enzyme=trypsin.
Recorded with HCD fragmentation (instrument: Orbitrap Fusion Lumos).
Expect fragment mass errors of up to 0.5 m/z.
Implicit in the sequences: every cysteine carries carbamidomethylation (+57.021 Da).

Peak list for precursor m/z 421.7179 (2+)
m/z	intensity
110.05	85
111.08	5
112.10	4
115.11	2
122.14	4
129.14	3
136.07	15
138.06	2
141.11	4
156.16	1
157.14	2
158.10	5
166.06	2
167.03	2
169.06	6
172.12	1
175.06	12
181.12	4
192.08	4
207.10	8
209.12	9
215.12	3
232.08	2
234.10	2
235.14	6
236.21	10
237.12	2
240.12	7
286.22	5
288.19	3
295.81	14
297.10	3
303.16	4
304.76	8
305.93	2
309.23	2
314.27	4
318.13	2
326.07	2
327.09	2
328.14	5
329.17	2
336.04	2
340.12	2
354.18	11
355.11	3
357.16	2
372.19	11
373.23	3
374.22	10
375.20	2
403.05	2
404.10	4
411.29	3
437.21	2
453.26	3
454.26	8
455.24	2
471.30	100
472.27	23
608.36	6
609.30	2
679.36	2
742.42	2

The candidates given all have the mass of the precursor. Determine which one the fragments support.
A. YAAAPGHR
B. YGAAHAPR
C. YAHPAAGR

Select C (YAHPAAGR). The b and y ion matches total 8 for A, 4 for B and 13 for C.

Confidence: 0.99
Fragment ions:
110.05	Imm-H
158.10	y(1)-NH3
175.06	y(1)
207.10	a(2)
215.12	y(2)-NH3
232.08	y(2)
235.14	b(2)
236.21	y(5)++
286.22	y(3)-NH3
303.16	y(3)
304.76	y(6)++
354.18	b(3)-H2O
355.11	b(3)-H2O isotope
357.16	y(4)-NH3
372.19	b(3)
373.23	b(3) isotope
374.22	y(4)
375.20	y(4) isotope
453.26	y(5)-H2O
454.26	y(5)-NH3
455.24	y(5)-NH3 isotope
471.30	y(5)
472.27	y(5) isotope
608.36	y(6)
609.30	y(6) isotope
679.36	y(7)